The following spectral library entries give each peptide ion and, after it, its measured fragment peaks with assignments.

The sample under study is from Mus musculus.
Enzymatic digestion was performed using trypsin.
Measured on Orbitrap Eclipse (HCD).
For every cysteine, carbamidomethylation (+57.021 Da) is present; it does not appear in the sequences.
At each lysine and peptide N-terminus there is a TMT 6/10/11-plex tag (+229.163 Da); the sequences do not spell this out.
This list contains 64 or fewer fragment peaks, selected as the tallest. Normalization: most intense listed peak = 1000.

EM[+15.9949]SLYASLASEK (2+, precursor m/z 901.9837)
- x:110.071 intensity:27
- x:136.076 intensity:71 assignment:immonium Y
- x:173.149 intensity:52
- x:175.156 intensity:27
- x:176.160 intensity:48
- x:181.571 intensity:38
- x:186.153 intensity:74
- x:188.159 intensity:116
- x:201.123 intensity:31
- x:229.167 intensity:26
- x:230.170 intensity:1000 assignment:tag ion
- x:248.180 intensity:38
- x:254.150 intensity:28
- x:266.150 intensity:29
- x:273.212 intensity:152
- x:304.129 intensity:25 assignment:internal YAS-H2O
- x:322.140 intensity:25 assignment:internal YAS
- x:330.234 intensity:40
- x:331.218 intensity:416 assignment:a1+
- x:359.213 intensity:410 assignment:b1+
- x:376.276 intensity:323 assignment:y1+
- x:414.255 intensity:46
- x:442.250 intensity:145 assignment:b2-CH4SO+
- x:446.244 intensity:39
- x:475.271 intensity:51
- x:501.287 intensity:115
- x:505.318 intensity:112 assignment:y2+
- x:506.249 intensity:42 assignment:b2+
- x:511.271 intensity:57
- x:529.282 intensity:324 assignment:b3-CH4SO+
- x:565.285 intensity:40 assignment:a3+
- x:592.350 intensity:209 assignment:y3+
- x:593.280 intensity:49 assignment:b3+
- x:614.371 intensity:197
- x:624.355 intensity:55
- x:642.366 intensity:302 assignment:b4-CH4SO+
- x:663.387 intensity:174 assignment:y4+
- x:678.369 intensity:41 assignment:a4+
- x:706.365 intensity:52 assignment:b4+
- x:751.419 intensity:30
- x:776.471 intensity:86 assignment:y5+
- x:777.434 intensity:113
- x:805.429 intensity:271 assignment:b5-CH4SO+
- x:863.503 intensity:121 assignment:y6+
- x:869.427 intensity:34 assignment:b5+
- x:869.984 intensity:108 assignment:prec-CH4SO++
- x:876.466 intensity:181 assignment:b6-CH4SO+
- x:934.540 intensity:110 assignment:y7+
- x:935.503 intensity:44
- x:940.466 intensity:26 assignment:b6+
- x:945.487 intensity:86
- x:963.497 intensity:148 assignment:b7-CH4SO+
- x:1016.647 intensity:27
- x:1048.585 intensity:25
- x:1058.571 intensity:53
- x:1076.580 intensity:50 assignment:b8-CH4SO+
- x:1097.602 intensity:82 assignment:y8+
- x:1147.618 intensity:54 assignment:b9-CH4SO+
- x:1151.612 intensity:32
- x:1210.686 intensity:63 assignment:y9+
- x:1297.718 intensity:38 assignment:y10+
- x:1380.751 intensity:27 assignment:y11-CH4SO+
- x:1581.832 intensity:42
- x:1584.840 intensity:30
Reliability: high, 99%

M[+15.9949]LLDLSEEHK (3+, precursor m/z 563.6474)
- x:110.071 intensity:814 assignment:immonium H
- x:120.081 intensity:59
- x:136.076 intensity:67
- x:173.149 intensity:39
- x:181.575 intensity:47
- x:201.123 intensity:41
- x:209.140 intensity:83
- x:221.103 intensity:61
- x:230.170 intensity:750 assignment:tag ion
- x:237.134 intensity:47
- x:248.181 intensity:70
- x:249.098 intensity:67
- x:257.171 intensity:160 assignment:y2++
- x:267.109 intensity:91
- x:300.197 intensity:146
- x:312.687 intensity:66 assignment:y3-H2O++
- x:313.207 intensity:50
- x:314.194 intensity:299
- x:315.259 intensity:86
- x:331.218 intensity:44
- x:343.254 intensity:192
- x:364.718 intensity:67
- x:376.276 intensity:1000 assignment:y1+
- x:377.206 intensity:78 assignment:b1+
- x:378.716 intensity:279
- x:426.291 intensity:69 assignment:b2-CH4SO+
- x:435.257 intensity:41
- x:444.240 intensity:50
- x:445.261 intensity:115
- x:462.328 intensity:49
- x:476.776 intensity:62
- x:489.360 intensity:503
- x:490.291 intensity:70 assignment:b2+
- x:490.323 intensity:533
- x:491.301 intensity:114
- x:513.334 intensity:203 assignment:y2+
- x:515.750 intensity:63
- x:539.375 intensity:54 assignment:b3-CH4SO+
- x:551.772 intensity:41
- x:580.329 intensity:38
- x:588.428 intensity:257
- x:592.350 intensity:185
- x:599.386 intensity:70
- x:608.324 intensity:72
- x:624.367 intensity:49 assignment:y3-H2O+
- x:627.381 intensity:198
- x:642.377 intensity:67 assignment:y3+
- x:654.402 intensity:344 assignment:b4-CH4SO+
- x:703.382 intensity:77
- x:718.400 intensity:99 assignment:b4+
- x:720.408 intensity:77
- x:723.351 intensity:683
- x:725.487 intensity:51
- x:756.424 intensity:110
- x:767.486 intensity:47 assignment:b5-CH4SO+
- x:821.456 intensity:92
- x:836.435 intensity:175
- x:836.510 intensity:35
- x:854.520 intensity:62 assignment:b6-CH4SO+
- x:937.482 intensity:78
- x:965.477 intensity:356
- x:968.554 intensity:57
- x:969.555 intensity:60
- x:971.564 intensity:65
Reliability: high, 99%

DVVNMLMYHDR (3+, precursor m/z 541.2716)
- x:110.071 intensity:154 assignment:immonium H
- x:136.076 intensity:65 assignment:immonium Y
- x:158.092 intensity:32 assignment:y1-NH3+
- x:166.061 intensity:16
- x:169.134 intensity:31
- x:170.092 intensity:15
- x:175.119 intensity:330 assignment:y1+
- x:181.572 intensity:16
- x:211.144 intensity:24
- x:214.106 intensity:55 assignment:y3++
- x:214.119 intensity:15 assignment:internal VN
- x:217.137 intensity:44 assignment:internal ML-CO
- x:230.170 intensity:48 assignment:tag ion
- x:245.132 intensity:20 assignment:internal ML
- x:253.093 intensity:101 assignment:internal HD
- x:267.116 intensity:32
- x:270.120 intensity:31
- x:271.104 intensity:16
- x:273.119 intensity:27 assignment:y2-NH3+
- x:273.135 intensity:33 assignment:internal YH-CO
- x:273.212 intensity:30
- x:284.103 intensity:28
- x:290.146 intensity:83 assignment:y2+
- x:295.638 intensity:26 assignment:y4++
- x:301.130 intensity:103 assignment:internal YH
- x:345.197 intensity:315 assignment:b1+
- x:349.162 intensity:23
- x:367.173 intensity:34
- x:375.141 intensity:18
- x:392.168 intensity:15
- x:410.178 intensity:112 assignment:y3-NH3+
- x:411.235 intensity:25
- x:414.160 intensity:22
- x:416.157 intensity:39 assignment:internal YHD
- x:416.271 intensity:177 assignment:a2+
- x:427.205 intensity:161 assignment:y3+
- x:428.262 intensity:16
- x:432.170 intensity:61 assignment:internal MYH
- x:444.266 intensity:525 assignment:b2+
- x:515.339 intensity:64 assignment:a3+
- x:523.335 intensity:19
- x:524.319 intensity:28
- x:543.334 intensity:436 assignment:b3+
- x:547.197 intensity:24 assignment:internal MYHD
- x:560.361 intensity:16
- x:573.242 intensity:43 assignment:y4-NH3+
- x:590.268 intensity:305 assignment:y4+
- x:612.356 intensity:29
- x:629.382 intensity:123 assignment:a4+
- x:656.375 intensity:21
- x:657.377 intensity:1000 assignment:b4+
- x:683.393 intensity:139
- x:704.283 intensity:49 assignment:y5-NH3+
- x:721.309 intensity:442 assignment:y5+
- x:760.423 intensity:97 assignment:a5+
- x:788.417 intensity:262 assignment:b5+
- x:817.367 intensity:19 assignment:y6-NH3+
- x:834.392 intensity:162 assignment:y6+
- x:844.377 intensity:17
- x:856.480 intensity:32
- x:884.474 intensity:16 assignment:b6-NH3+
- x:901.501 intensity:55 assignment:b6+
- x:965.433 intensity:39 assignment:y7+
- x:1079.476 intensity:24 assignment:y8+
Reliability: high, 99%